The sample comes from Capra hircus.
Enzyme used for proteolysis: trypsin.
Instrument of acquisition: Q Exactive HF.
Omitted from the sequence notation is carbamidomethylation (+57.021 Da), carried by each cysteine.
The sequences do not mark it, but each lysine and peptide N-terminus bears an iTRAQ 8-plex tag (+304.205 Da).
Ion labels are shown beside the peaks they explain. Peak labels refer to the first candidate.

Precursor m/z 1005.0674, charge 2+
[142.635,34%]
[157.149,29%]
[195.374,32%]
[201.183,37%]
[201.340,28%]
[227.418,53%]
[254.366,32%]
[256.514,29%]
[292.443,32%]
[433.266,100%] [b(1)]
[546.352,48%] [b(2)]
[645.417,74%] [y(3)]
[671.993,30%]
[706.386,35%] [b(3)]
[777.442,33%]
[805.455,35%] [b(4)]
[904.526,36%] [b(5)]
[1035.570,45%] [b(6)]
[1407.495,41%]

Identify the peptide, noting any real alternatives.
QICVVMLESPPK
Conf.: 0.99

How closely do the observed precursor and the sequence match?
From the calculated m/z, 1005.0728, an error of -5.4 ppm follows.

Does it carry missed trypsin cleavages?
No missed cleavages.